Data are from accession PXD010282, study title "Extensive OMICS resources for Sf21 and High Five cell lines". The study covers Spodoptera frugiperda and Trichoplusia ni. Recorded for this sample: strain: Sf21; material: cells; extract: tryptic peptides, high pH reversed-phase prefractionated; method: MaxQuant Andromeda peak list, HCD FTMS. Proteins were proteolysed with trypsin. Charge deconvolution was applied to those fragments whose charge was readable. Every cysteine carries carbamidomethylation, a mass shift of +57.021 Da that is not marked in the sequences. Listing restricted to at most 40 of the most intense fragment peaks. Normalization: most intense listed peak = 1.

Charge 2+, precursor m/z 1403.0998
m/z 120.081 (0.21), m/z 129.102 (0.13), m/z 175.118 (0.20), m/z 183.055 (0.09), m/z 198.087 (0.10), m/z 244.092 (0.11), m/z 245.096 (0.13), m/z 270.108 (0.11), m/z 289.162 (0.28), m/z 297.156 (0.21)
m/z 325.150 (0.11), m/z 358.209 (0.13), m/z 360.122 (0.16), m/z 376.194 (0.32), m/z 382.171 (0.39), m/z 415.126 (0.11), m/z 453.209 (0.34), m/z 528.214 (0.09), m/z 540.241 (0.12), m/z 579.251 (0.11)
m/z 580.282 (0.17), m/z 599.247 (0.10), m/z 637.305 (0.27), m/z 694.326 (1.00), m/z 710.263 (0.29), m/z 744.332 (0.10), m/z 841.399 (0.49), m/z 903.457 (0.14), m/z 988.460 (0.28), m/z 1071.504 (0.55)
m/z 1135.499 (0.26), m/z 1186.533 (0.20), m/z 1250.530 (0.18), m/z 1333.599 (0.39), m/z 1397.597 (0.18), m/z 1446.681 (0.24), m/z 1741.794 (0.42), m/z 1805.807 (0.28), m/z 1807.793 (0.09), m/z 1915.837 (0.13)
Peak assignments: imm F (120.081) | y1+ (175.118) | b3+ (244.092) | internal PM[Oxidation] (245.096) | y3+ (289.162) | b4-H2O+ (325.150) | internal PM[Oxidation]D (360.122) | y4+ (376.194) | b5-H2O+ (382.171) | b6-H2O+ (453.209) | b7-H2O+ (540.241) | y6+ (580.282) | y7+ (637.305) | y8+ (694.326) | b9-H2O+ (744.332) | y9+ (841.399) | y10+ (988.460) | y11-CH4SO+ (1071.504) | y11+ (1135.499) | y12-CH4SO+ (1186.533) | y12+ (1250.530) | y13-CH4SO+ (1333.599) | y13+ (1397.597) | y14-CH4SO+ (1446.681)
Top candidate: EGGVGASGFSSPM[Oxidation]DLFDM[Oxidation]FFGGGFSGGR, probability 90%
Elemental formula: C123H173N31O41S2; Theoretical neutral mass: 2804.1847 Da; Backbone bonds with an ion: 12 of 27; Precursor neutral mass: 2804.185 Da